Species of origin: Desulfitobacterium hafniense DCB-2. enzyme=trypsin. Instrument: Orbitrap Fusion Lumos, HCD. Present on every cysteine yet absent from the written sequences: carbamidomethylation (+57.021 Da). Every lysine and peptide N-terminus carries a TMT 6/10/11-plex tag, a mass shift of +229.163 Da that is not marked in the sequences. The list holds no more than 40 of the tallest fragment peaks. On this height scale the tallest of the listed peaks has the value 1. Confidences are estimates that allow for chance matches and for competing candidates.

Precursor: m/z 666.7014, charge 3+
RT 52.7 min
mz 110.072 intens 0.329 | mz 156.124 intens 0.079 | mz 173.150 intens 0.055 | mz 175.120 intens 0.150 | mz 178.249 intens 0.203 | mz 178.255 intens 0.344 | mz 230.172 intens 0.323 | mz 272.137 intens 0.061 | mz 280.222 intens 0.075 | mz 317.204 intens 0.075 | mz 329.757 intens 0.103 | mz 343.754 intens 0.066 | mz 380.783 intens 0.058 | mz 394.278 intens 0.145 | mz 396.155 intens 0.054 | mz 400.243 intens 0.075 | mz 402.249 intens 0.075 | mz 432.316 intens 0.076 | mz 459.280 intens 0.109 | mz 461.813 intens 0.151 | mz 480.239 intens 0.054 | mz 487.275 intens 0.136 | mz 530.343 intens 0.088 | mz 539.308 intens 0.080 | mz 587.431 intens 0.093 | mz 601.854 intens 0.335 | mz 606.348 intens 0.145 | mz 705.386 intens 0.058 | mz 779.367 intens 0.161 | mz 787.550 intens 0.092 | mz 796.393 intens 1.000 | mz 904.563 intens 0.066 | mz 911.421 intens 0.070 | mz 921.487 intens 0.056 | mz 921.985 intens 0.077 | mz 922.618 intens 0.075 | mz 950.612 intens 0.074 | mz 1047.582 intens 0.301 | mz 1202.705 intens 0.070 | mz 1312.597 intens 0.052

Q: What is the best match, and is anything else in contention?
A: KVTYHDPCHLNR, confident

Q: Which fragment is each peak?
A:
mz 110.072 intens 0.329 [immonium H] | mz 156.124 intens 0.079 [?] | mz 173.150 intens 0.055 [?] | mz 175.120 intens 0.150 [y1] | mz 178.249 intens 0.203 [?] | mz 178.255 intens 0.344 [?] | mz 230.172 intens 0.323 [tag ion] | mz 272.137 intens 0.061 [y2-NH3] | mz 280.222 intens 0.075 [?] | mz 317.204 intens 0.075 [?] | mz 329.757 intens 0.103 [?] | mz 343.754 intens 0.066 [b2²⁺] | mz 380.783 intens 0.058 [?] | mz 394.278 intens 0.145 [b3²⁺] | mz 396.155 intens 0.054 [?] | mz 400.243 intens 0.075 [?] | mz 402.249 intens 0.075 [y3] | mz 432.316 intens 0.076 [?] | mz 459.280 intens 0.109 [?] | mz 461.813 intens 0.151 [?] | mz 480.239 intens 0.054 [?] | mz 487.275 intens 0.136 [?] | mz 530.343 intens 0.088 [?] | mz 539.308 intens 0.080 [y4] | mz 587.431 intens 0.093 [b1] | mz 601.854 intens 0.335 [b6²⁺] | mz 606.348 intens 0.145 [?] | mz 705.386 intens 0.058 [?] | mz 779.367 intens 0.161 [y6-NH3] | mz 787.550 intens 0.092 [b3] | mz 796.393 intens 1.000 [y6] | mz 904.563 intens 0.066 [?] | mz 911.421 intens 0.070 [y7] | mz 921.487 intens 0.056 [?] | mz 921.985 intens 0.077 [?] | mz 922.618 intens 0.075 [a4] | mz 950.612 intens 0.074 [b4] | mz 1047.582 intens 0.301 [?] | mz 1202.705 intens 0.070 [b6] | mz 1312.597 intens 0.052 [y10]